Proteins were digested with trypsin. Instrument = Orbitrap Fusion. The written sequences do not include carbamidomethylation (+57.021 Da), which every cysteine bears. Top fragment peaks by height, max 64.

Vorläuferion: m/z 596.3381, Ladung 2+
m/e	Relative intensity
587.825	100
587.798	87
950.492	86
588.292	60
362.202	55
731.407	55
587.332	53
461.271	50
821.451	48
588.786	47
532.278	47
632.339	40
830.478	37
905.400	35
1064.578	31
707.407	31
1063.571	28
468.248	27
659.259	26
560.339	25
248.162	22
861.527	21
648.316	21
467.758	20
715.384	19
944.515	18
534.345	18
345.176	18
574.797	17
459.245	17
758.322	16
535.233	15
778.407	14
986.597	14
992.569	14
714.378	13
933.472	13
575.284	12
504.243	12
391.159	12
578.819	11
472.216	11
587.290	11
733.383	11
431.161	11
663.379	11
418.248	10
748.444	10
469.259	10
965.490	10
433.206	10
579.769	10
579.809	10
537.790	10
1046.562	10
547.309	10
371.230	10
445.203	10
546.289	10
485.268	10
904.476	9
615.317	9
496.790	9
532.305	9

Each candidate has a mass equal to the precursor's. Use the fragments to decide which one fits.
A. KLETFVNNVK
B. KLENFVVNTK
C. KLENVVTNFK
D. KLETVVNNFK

Result: B, KLENFVVNTK.

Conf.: 0.99
Marked peaks:
ion	m/z
y2+	248.162
y3+	362.202
y4+	461.271
y5+	560.339
y6+	707.407
y7+	821.451
y8+	950.492
y9+	1063.571
b3+	371.230
b4+	485.268
b5+	632.339
b6+	731.407
b7+	830.478
b8+	944.515
y3-NH3+	345.176
y8-NH3+	933.472
b4-NH3+	468.248
b5-NH3+	615.317
b6-NH3+	714.378
p-H2O++	587.332
p-NH3++	587.825
ENF internal	391.159
LENF internal	504.243
y9+ isotope	1064.578